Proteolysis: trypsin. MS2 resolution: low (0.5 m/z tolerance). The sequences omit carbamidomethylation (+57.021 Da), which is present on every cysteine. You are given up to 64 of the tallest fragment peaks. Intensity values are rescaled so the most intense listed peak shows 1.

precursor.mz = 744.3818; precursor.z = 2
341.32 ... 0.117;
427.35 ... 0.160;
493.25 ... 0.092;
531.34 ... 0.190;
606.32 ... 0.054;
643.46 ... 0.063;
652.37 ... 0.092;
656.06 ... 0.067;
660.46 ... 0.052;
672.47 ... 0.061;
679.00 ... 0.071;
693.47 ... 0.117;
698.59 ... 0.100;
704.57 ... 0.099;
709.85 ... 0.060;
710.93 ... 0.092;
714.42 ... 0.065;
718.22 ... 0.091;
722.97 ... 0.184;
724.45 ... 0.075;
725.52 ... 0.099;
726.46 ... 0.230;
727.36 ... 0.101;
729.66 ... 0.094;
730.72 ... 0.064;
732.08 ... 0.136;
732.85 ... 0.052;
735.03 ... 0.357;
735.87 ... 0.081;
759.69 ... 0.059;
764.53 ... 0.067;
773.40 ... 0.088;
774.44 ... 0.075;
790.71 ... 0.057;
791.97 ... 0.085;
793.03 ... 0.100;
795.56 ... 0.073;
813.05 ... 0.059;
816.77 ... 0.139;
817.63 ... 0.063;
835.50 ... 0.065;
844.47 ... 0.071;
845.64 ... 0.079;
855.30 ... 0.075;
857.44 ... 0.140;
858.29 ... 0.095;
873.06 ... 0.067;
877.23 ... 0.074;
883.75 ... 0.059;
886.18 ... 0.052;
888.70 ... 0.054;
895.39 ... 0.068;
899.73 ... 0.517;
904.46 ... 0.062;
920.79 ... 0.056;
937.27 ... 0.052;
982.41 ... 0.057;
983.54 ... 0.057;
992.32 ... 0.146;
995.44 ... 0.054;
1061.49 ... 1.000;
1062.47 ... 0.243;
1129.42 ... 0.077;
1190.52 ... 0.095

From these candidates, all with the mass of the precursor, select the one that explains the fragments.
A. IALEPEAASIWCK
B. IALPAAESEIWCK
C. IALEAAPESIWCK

Answer A: IALEPEAASIWCK. Matched b and y ions by option: 13 for A, 6 for B and 10 for C.

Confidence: very strong, 99%
Assigned peaks:
- y3, 493.25
- y4, 606.32
- y5, 693.47
- y6, 764.53
- y7, 835.50
- y9, 1061.49
- y9++, 531.34
- y10, 1190.52
- y11++, 652.37
- b4, 427.35
- b7, 724.45
- b8, 795.56
- b10, 995.44
- precursor-H2O++, 735.03
- y9 isotope, 1062.47